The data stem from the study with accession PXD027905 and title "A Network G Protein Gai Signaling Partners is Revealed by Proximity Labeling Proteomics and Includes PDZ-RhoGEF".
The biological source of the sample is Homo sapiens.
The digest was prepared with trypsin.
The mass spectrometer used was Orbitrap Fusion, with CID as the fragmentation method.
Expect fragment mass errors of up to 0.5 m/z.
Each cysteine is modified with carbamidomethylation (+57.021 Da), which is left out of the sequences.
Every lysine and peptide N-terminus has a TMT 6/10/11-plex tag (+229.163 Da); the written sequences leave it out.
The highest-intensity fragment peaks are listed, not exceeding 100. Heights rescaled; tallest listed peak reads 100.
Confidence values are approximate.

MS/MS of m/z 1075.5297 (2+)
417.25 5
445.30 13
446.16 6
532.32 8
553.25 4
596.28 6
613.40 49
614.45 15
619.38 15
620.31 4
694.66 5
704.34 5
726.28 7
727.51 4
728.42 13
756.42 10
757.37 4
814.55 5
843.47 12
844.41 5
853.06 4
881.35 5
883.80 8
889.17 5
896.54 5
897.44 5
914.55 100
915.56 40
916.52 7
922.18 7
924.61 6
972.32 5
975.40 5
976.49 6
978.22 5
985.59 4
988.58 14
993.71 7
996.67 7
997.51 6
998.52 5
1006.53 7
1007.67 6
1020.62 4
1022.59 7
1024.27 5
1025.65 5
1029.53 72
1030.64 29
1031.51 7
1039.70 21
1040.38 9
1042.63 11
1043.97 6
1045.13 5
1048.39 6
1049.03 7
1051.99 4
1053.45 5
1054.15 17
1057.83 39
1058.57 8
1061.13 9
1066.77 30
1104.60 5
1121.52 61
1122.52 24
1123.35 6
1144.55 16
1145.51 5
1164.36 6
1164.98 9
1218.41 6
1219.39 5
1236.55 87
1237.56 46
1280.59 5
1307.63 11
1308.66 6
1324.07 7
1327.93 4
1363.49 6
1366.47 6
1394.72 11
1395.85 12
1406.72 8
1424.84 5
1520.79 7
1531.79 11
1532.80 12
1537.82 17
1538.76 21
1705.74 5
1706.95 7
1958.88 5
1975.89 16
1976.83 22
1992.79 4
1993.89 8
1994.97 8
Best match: SQSSHSYDDSTLPLIDR (prob. 0.99)
Modifications: only the fixed ones
Chemical formula: C88[13C]4H145N24[15N]O34
Mass error: -1.9 ppm
Bond coverage: 10 of 16
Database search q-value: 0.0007
Species: Homo sapiens
Neutral mass: 2149.045 Da
Fragment annotation: 417.25: a(2)+; 445.30: b(2)+; 532.32: b(3)+; 596.28: y(5)-NH3+; 613.40: y(5)+; 614.45: y(5)+ isotope; 619.38: b(4)+; 620.31: b(4)+ isotope; 728.42: a(5)+; 756.42: b(5)+; 757.37: b(5)+ isotope; 843.47: b(6)+; 844.41: b(6)+ isotope; 896.54: y(8)-H2O+; 914.55: y(8)+; 915.56: y(8)+ isotope; 988.58: b(7)-H2O+ or b(16)++; 1006.53: b(7)+; 1007.67: b(7)+ isotope; 1029.53: y(9)+; 1030.64: y(9)+ isotope; 1066.77: precursor-H2O++; 1104.60: b(8)-NH3+; 1121.52: b(8)+; 1122.52: b(8)+ isotope; 1144.55: y(10)+; 1145.51: y(10)+ isotope; 1236.55: b(9)+; 1237.56: b(9)+ isotope; 1307.63: y(11)+; 1308.66: y(11)+ isotope; 1394.72: y(12)+; 1395.85: y(12)+ isotope; 1406.72: b(11)-H2O+; 1520.79: b(12)-NH3+; 1531.79: y(13)+; 1532.80: y(13)+ isotope; 1537.82: b(12)+; 1705.74: y(15)+; 1958.88: b(16)-NH3+; 1975.89: b(16)+; 1976.83: b(16)+ isotope